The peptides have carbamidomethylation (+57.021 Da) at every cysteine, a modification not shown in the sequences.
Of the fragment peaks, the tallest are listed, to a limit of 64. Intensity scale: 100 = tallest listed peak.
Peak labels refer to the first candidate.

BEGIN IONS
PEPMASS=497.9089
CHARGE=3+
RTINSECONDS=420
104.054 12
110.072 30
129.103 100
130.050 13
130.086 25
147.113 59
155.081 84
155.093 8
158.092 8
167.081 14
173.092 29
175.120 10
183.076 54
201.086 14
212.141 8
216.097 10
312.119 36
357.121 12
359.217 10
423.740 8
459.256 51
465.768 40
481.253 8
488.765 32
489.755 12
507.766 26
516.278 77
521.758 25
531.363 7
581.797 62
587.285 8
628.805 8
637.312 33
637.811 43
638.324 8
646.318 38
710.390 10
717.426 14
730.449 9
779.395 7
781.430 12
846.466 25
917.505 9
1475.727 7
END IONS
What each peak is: 129.103 y1-H2O, 516.278 y9^2, 581.797 y10^2, 147.113 y1, 183.076 b2-H2O, 459.256 y8^2, 637.811 y11-NH3^2, 646.318 y11^2, 312.119 b3-H2O, 637.312 y11-H2O^2, 173.092 a2, 507.766 y9-NH3^2, 130.086 y1-NH3, 846.466 y7, 717.426 y6, 201.086 b2, 104.054 imm M, 359.217 y6^2, 917.505 y8, 423.740 y7^2, 531.363 y4
Sequence: EAEMNAEADKQKK
Reliability: 0.99
Mods: none | Monoisotopic mass: 1490.7035 Da | Precursor error: +0.9 ppm | Intensity explained: 66% | Precursor neutral mass: 1490.705 Da | Order not shown by the fragments: E1-A2, A8-D9, K10-K12

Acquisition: The proteins had been digested by trypsin.